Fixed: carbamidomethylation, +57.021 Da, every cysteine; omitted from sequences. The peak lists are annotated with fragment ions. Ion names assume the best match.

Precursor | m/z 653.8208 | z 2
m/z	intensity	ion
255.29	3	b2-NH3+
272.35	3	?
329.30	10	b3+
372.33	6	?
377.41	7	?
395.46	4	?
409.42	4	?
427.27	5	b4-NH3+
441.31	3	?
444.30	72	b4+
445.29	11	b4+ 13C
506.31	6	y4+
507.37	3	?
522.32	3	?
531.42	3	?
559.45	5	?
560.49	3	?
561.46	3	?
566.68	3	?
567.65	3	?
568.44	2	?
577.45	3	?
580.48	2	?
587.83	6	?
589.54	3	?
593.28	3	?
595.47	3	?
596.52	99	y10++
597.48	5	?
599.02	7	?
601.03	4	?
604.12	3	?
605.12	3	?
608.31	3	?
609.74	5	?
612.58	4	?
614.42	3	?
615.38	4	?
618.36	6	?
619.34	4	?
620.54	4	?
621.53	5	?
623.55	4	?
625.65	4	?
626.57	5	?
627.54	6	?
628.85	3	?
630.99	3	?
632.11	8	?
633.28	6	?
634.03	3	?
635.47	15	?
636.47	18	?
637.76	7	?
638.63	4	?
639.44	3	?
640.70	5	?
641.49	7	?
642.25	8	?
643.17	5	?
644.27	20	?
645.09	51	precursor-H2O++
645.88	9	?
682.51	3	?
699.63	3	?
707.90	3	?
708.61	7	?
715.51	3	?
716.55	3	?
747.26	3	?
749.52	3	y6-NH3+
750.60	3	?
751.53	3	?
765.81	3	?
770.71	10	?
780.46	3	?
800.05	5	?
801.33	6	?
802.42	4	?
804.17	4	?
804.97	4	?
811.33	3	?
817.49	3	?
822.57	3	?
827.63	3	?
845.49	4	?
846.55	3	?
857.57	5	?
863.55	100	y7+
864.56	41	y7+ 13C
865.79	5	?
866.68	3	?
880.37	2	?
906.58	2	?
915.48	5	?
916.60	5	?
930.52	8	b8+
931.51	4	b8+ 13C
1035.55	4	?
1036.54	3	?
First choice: DRGDPFLETTR
Est. probability: 99%
Calculated monoisotopic mass: 1305.6313 Da
Precursor mass error: -3.3 ppm
Order not fixed by the main ion series: R2-G3, P5-L7, T9-R11

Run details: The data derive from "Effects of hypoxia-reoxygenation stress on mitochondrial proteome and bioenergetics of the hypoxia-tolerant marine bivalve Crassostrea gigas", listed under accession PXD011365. The origin of the sample is Magallana gigas. Sample details: material: gill mitochondria; extract: phosphoprotein-enriched mitochondrial proteins. Proteins were proteolysed with trypsin. Fragment tolerance: 0.5 m/z.